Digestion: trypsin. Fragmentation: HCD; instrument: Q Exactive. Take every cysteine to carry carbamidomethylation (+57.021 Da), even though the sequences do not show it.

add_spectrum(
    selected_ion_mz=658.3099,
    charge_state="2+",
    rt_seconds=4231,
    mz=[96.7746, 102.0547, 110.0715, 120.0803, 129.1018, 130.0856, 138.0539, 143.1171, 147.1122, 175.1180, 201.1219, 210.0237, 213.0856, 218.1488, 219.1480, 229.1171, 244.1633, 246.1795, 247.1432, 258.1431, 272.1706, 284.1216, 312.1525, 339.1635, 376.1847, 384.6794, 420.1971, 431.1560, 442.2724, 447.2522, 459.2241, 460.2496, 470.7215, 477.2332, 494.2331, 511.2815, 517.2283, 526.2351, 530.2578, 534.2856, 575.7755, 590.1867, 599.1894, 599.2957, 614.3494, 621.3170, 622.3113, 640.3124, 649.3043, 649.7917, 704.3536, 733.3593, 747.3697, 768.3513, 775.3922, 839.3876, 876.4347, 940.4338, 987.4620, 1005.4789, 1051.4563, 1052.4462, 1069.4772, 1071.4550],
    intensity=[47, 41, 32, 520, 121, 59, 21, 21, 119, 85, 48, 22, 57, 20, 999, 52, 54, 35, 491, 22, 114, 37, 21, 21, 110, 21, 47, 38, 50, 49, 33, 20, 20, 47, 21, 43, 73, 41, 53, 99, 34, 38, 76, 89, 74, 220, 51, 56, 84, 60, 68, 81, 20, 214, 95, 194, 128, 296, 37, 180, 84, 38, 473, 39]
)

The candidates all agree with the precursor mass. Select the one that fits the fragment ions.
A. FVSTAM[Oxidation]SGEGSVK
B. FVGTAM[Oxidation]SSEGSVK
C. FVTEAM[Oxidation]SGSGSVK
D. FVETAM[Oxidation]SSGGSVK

Choice D, FVETAM[Oxidation]SSGGSVK.

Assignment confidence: 99%
Peak annotations:
- 219.1480: a2
- 120.0803: imm F
- 247.1432: b2
- 1069.4772: y11
- 940.4338: y10
- 621.3170: y7
- 768.3513: y8
- 839.3876: y9
- 1005.4789: y11-64
- 876.4347: y10-64
- 129.1018: y1-18
- 147.1122: y1
- 376.1847: b3
- 534.2856: y6
- 775.3922: y9-64
- 649.3043: parent-18^2
- 704.3536: y8-64
- 649.7917: parent-17^2
- 130.0856: y1-17
- 530.2578: b5-18
- 229.1171: internal VE
- 447.2522: y5
- 201.1219: internal VE-28
- 420.1971: y9^2
- 477.2332: b4
- 526.2351: y11-18^2
- 102.0547: imm E
- 246.1795: y2
- 575.7755: y12-18^2
- 459.2241: b4-18
- 384.6794: y8^2
- 470.7215: y10^2